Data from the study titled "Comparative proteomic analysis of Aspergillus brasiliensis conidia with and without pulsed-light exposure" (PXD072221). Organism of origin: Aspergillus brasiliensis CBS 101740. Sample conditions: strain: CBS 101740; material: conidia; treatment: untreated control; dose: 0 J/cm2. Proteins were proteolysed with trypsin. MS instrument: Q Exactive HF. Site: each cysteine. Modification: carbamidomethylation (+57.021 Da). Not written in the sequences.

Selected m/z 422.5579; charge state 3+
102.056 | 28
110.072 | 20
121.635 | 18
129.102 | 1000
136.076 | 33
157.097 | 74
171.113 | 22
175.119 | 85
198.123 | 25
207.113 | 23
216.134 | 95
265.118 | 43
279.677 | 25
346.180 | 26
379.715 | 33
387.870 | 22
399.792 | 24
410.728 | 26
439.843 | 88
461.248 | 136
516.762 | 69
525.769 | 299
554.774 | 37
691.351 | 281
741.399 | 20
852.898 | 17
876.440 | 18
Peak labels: y1 = 175.119; y4^2 = 279.677; y6^2 = 379.715; y7^2 = 461.248; y8^2 = 525.769; b2 = 216.134; y6-17 = 741.399; y8-18^2 = 516.762; b2-18 = 198.123; immonium E = 102.056; immonium Y = 136.076
Candidates, best first:
- SKEYAEINRR: very high
Modified residues: none; Formula: C53H88N18O18; Theoretical neutral mass: 1264.6524 Da; Mass error: -0.4 ppm; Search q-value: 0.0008; From protein: Uncharacterized protein (ASPBRDRAFT_193969, A0A1L9UUE7); Residues: 1068-1077; Organism: Aspergillus brasiliensis; Measured neutral mass: 1264.652 Da